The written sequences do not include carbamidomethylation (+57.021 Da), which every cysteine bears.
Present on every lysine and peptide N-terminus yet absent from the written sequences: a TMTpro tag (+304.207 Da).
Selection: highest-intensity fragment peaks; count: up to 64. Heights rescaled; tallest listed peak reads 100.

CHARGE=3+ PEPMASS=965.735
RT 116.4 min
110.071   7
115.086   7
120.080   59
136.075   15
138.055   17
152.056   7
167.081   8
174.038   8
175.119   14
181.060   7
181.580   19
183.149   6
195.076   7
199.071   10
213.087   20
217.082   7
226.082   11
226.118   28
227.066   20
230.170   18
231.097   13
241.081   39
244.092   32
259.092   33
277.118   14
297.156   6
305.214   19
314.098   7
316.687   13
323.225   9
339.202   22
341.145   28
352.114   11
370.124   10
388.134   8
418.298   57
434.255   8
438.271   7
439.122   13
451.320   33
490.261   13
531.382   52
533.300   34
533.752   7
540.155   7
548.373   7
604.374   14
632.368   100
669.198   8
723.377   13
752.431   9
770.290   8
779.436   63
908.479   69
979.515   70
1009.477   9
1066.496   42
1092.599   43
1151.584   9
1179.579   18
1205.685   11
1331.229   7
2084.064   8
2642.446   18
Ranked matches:
1) GGNVFEALIQDDS[Phospho]EEEEEEEEN	good, 90%
Elemental formula: C110[13C]7H177N26[15N]2O55P | Bonds covered: 7 of 21 | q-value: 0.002 | Protein match: ATP-binding cassette sub-family F member 1 (Abcf1, Q6P542) | Residues: 126-147 | Organism: Mus musculus | Neutral mass: 2894.183 Da | Specificity: one end was not made by the enzyme
Annotation: b(4) 632.368 | b(7) 979.515 | b(6) 908.479 | b(5) 779.436 | imm F 120.080 | b(8) 1092.599 | b(3) 533.300 | y(2)-H2O 244.092 | whole tag 305.214 | a(4) 604.374 | b(9) 1205.685 | internal EEE-H2O 370.124 | internal EEE 388.134

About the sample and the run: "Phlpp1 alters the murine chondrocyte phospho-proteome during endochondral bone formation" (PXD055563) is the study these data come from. Material from Mus musculus was analysed. Recorded for this sample: material: chondrocytes; extract: phosphopeptide enriched (Fe-NTA); fraction: 02. Proteins were proteolysed with trypsin. The experiment used Orbitrap Fusion Lumos as its mass spectrometer.